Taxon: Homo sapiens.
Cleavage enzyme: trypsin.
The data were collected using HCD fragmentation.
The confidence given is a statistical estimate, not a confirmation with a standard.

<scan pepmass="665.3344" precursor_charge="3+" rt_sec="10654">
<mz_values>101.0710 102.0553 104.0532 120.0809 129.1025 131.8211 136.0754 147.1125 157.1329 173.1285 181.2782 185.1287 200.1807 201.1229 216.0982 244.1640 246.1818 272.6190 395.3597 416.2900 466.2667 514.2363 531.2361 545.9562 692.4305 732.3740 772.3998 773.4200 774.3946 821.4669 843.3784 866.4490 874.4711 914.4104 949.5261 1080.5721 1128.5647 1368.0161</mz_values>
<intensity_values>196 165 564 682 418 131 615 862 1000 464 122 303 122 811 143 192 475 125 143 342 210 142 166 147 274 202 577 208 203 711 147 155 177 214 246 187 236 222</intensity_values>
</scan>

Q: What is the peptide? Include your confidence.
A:
#1 ALGDSSPSQAMQEYIAVVK (prob. 99%)

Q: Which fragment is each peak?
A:
a2 157.1329
y1 147.1125
y7 821.4669
imm Y 136.0754
imm M 104.0532
y2 246.1818
y3^2+ 173.1285
y1-H2O 129.1025
y4 416.2900
b2 185.1287
y6 692.4305
y8 949.5261
b10 914.4104
y8-H2O^2+ 466.2667
y13^2+ 732.3740
imm Q 101.0710
y9 1080.5721
b6 531.2361
imm E 102.0553
b9 843.3784
internal SQ 216.0982

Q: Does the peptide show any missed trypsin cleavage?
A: Count: 0.